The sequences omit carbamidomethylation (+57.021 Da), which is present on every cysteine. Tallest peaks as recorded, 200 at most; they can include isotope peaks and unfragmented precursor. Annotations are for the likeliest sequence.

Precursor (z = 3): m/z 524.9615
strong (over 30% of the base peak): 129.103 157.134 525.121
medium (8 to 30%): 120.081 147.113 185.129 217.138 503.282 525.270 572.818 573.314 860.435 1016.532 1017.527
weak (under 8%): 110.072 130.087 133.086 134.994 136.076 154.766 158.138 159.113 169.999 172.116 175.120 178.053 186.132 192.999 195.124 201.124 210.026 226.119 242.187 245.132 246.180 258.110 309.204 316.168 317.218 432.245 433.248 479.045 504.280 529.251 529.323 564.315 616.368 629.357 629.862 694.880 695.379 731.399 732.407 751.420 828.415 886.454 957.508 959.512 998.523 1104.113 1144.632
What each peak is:
147.11 → y1 +K
246.18 → y2 +V
317.22 → y3 +A
159.11 → y3^2+
432.25 → y4 +D
503.28 → y5 +A
616.37 → y6 +L
731.40 → y7 +D
860.44 → y8 +E
959.51 → y9 +V
1016.53 → y10 +G
1144.63 → y11 +K
572.82 → y11^2+
629.36 → y12^2+ +L
694.88 → y13^2+ +M
751.42 → y14^2+ +L
185.13 → b2 +AL
316.17 → b3 +M
957.51 → b9
129.10 → y1-18
130.09 → y1-17
998.52 → y10-18
157.13 → a2
217.14 → internal LM-28
242.19 → internal LK
245.13 → internal LM
258.11 → internal ADA
158.14 → a2 13C
186.13 → b2 13C
433.25 → y4 13C
629.86 → y12^2+ 13C
695.38 → y13^2+ 13C
732.41 → y7 13C
1017.53 → y10 13C
Sequence: ALMLKGVEDLADAVK (prob. 99%)
Modifications: none
Elemental formula: C69H121N17O22S
Theoretical neutral mass: 1571.8593 Da
Precursor error: +2.2 ppm
Explained intensity: 63%
Observed mass: 1571.863 Da
Order not fixed by the main ion series: none

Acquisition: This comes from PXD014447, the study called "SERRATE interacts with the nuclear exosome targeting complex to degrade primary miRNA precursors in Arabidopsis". The biological source of the sample is Arabidopsis thaliana. Cleaved with trypsin. Instrument: Q Exactive.